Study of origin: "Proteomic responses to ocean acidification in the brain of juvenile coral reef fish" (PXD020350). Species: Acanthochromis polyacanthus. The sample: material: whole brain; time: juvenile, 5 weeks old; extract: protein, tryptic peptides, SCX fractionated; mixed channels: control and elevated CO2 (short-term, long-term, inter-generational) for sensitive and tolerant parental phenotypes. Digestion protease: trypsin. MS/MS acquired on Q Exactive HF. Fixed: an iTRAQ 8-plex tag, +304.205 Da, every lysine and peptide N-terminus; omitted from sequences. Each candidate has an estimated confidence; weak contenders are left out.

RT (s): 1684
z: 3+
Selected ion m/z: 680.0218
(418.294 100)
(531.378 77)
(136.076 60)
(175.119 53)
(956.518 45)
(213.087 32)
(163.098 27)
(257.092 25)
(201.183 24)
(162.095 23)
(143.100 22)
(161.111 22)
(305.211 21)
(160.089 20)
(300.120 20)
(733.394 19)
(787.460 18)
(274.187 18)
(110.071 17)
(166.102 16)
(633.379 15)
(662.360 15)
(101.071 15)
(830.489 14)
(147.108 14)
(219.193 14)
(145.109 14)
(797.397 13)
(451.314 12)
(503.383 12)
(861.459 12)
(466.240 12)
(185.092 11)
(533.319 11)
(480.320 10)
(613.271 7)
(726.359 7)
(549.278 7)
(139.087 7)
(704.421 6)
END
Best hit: LIPDSPDAQALM[Oxidation]YQR
P(correct): 99%
Modified residues: oxidation on M12; Elemental formula: C82[13C]7H144N23[15N]O28S; Theoretical neutral mass: 2037.0508 Da; Precursor error: -3.5 ppm; Share of listed intensity explained: 57%; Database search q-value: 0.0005
Matched peaks: 418.294: b1; 531.378: b2; 136.076: imm Y; 175.119: y1; 213.087: internal PD; 305.211: cleaved tag; 300.120: internal PDS; 733.394: y6-CH4SO; 662.360: y5-CH4SO; 101.071: imm Q; 830.489: b5; 797.397: y6; 503.383: a2; 861.459: y7-CH4SO; 466.240: y3; 185.092: internal SP; 613.271: y4; 726.359: y5; 549.278: y4-CH4SO